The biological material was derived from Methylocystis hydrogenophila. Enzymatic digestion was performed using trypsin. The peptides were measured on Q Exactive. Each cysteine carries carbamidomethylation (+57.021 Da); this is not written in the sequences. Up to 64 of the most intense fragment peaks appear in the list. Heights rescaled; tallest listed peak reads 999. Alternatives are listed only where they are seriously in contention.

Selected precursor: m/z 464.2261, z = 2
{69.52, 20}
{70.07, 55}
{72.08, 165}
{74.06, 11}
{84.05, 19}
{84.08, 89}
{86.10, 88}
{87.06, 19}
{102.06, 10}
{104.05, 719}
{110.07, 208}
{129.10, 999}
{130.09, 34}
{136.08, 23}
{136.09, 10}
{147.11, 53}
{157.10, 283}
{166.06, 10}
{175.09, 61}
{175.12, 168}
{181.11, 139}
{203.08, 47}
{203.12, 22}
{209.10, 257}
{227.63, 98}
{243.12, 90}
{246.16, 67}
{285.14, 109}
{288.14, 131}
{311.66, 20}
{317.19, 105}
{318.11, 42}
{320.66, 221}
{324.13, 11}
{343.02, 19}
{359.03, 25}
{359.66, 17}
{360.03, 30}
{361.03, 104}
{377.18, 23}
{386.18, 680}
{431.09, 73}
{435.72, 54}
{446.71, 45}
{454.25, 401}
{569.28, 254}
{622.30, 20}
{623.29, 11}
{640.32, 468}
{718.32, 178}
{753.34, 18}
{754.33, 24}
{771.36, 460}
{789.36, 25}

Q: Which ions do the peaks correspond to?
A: 175.12 -> y1, 246.16 -> y2, 317.19 -> y3, 454.25 -> y4, 227.63 -> y4(2+), 569.28 -> y5, 285.14 -> y5(2+), 640.32 -> y6, 320.66 -> y6(2+), 771.36 -> y7, 386.18 -> y7(2+), 435.72 -> y8(2+), 157.10 -> b2, 288.14 -> b3, 753.34 -> b8, 622.30 -> y6-H2O, 623.29 -> y6-NH3, 311.66 -> y6-H2O(2+), 754.33 -> y7-NH3, 129.10 -> a2, 175.09 -> int MA-CO, 181.11 -> int HA-CO, 203.08 -> int MA, 209.10 -> int HA, 318.11 -> int MAD, 324.13 -> int ADH, 72.08 -> imm V, 104.05 -> imm M, 110.07 -> imm H

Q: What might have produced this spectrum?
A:
1. GVMADHAAR, confident

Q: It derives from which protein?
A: Small ribosomal subunit protein uS8 (rpsH, A0A9W6GX06, Methylocystis echinoides), residues 111 to 119; the same sequence is also encoded elsewhere (other genes: 1).